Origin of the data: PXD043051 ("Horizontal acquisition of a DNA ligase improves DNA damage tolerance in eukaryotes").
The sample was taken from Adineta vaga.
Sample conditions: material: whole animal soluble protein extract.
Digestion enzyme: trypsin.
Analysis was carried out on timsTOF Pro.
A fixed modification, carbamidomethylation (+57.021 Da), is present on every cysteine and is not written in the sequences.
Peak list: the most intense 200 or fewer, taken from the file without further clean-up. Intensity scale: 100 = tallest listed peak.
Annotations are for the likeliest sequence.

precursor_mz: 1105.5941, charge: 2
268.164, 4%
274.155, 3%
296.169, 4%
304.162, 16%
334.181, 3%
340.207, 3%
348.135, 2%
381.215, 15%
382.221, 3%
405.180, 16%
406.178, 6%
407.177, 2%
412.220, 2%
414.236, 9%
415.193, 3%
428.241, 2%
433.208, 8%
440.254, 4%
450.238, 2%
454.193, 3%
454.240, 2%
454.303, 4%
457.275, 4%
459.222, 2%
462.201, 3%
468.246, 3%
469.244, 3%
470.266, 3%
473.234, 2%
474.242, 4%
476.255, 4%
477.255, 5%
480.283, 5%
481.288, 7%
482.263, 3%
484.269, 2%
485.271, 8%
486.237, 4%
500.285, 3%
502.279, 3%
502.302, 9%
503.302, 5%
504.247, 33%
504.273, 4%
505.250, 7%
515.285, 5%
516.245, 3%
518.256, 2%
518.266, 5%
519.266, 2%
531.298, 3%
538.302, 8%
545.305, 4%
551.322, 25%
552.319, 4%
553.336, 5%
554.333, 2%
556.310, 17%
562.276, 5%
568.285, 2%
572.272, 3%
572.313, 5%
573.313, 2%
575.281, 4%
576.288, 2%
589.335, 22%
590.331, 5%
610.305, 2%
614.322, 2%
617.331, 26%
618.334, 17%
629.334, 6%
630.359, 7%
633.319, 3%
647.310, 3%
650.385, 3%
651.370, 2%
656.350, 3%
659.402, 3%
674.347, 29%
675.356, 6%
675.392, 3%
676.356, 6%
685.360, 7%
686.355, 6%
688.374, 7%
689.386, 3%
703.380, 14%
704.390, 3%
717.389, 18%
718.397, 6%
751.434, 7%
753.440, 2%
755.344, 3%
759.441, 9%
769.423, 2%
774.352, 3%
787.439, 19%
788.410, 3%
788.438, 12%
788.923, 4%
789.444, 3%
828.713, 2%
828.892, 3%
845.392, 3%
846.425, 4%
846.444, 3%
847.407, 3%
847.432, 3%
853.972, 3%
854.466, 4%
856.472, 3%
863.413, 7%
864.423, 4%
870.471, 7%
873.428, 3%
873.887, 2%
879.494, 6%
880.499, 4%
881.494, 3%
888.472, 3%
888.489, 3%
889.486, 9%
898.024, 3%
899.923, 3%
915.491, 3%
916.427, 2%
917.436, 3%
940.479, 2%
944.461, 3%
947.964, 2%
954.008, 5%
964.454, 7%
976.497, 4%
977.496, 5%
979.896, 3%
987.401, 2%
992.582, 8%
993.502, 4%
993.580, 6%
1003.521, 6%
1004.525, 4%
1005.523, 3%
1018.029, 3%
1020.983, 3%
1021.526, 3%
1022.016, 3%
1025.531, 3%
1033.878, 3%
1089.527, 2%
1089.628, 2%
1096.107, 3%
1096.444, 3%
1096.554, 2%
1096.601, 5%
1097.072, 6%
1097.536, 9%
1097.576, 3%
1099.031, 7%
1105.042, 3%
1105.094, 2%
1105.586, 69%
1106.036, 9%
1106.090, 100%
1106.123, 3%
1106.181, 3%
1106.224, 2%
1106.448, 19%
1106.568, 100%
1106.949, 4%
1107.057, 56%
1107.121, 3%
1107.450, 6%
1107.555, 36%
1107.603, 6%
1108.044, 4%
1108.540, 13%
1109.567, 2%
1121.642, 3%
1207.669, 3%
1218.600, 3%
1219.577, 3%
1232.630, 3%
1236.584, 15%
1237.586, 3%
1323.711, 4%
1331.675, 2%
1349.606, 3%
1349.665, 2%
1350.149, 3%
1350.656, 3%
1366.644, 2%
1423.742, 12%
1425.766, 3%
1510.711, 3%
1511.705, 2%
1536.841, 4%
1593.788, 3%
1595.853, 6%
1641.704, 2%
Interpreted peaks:
mz,ion
304.162,b3
381.215,y3
382.221,y3+i
405.180,int GFEA
415.193,b4-18
433.208,b4
476.255,a5
480.283,y4
486.237,b5-18
504.247,b5
505.250,b5+i
551.322,y5
589.335,a6
617.331,b6
618.334,b6+i
650.385,y6
656.350,b7-18
674.347,b7
675.356,b7+i
703.380,y13-18(2+)
751.434,y7
759.441,a8
769.423,b8-18
787.439,b8
788.410,y15-18(2+)
788.438,b8+i
788.923,y15-17(2+)
789.444,b8+2i
853.972,y16(2+)
854.466,y16(2+)+i
870.471,b9-18
879.494,y8
880.499,y8+i
881.494,y8+2i
888.489,b9
889.486,y17(2+)
954.008,y18(2+)
992.582,y9
993.580,y9+i
1003.521,b10
1004.525,b10+i
1005.523,b10+2i
1096.601,precursor-18(2+)
1097.072,precursor-17(2+)
1097.576,precursor-17(2+)+i
1105.586,precursor(2+)
1106.090,precursor(2+)+i
1207.669,y11
1218.600,b12
1331.675,b13
1423.742,y13
1536.841,y14
Possible sequences:
* VGFEAIGLTDSQLQTVAVYAK [99%]
Modified residues: none
Elemental formula: C100H160N24O32
Theoretical neutral mass: 2209.1630 Da
Mass error: +4.8 ppm
Share of listed intensity explained: 43%
Backbone bonds with an ion: 15 of 20
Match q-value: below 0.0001
Order not shown by the fragments: V1-F3, S11-Q12, Y19-K21
Looks chimeric with: ATLQAAFCIENFESQVVER, 2+, precursor 1106.54. Ions: b4 414.236, b5 485.271, y4 502.302, b6 556.310, y5 630.359, y6 717.389, b8 863.413, b9 976.497, y8 993.502, b11 1219.577, y10 1236.584, y11 1349.665, b12 1366.644